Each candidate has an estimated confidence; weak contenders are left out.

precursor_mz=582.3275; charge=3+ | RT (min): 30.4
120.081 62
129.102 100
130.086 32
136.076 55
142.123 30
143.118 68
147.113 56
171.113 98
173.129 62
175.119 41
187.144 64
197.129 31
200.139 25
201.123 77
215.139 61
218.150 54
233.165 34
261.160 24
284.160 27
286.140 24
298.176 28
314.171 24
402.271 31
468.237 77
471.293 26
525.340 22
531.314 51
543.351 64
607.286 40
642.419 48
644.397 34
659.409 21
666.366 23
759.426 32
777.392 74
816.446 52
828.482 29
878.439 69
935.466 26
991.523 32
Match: KLTTVVADTGDIEAIAK
Match probability: 99%
Also possible: none
Mods: none; Formula: C76H133N19O27; Intensity explained: 41%; Cleavages seen: 10 of 16; Protein: Transaldolase (tal, B6ERE2); Residues: 10-26; Measured neutral mass: 1743.961 Da
Identified fragments:
y_1-H2O+ 129.102
y_1-NH3+ 130.086
y_1+ 147.113
y_2-H2O+ 200.139
y_2-NH3+ 201.123
y_2+ 218.150
VAD internal 286.140
IEA internal 314.171
y_4+ 402.271
b_5-H2O+ 525.340
y_5+ 531.314
b_5+ 543.351
b_6+ 642.419
y_6+ 644.397
y_7+ 759.426
y_8+ 816.446
b_8+ 828.482

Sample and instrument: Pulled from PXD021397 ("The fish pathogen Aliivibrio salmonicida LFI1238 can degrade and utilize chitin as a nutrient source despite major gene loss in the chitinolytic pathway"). Origin (species): Aliivibrio salmonicida LFI1238. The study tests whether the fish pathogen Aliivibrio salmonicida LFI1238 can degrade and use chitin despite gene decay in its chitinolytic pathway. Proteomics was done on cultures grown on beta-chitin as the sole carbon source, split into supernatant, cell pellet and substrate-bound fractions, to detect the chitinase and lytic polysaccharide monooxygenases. The sample: strain: LFI1238; medium: minimal medium with 1% beta-chitin as sole carbon source; time: mid-exponential phase. The digest was prepared with trypsin. Mass spectrometer Q Exactive, fragmentation HCD.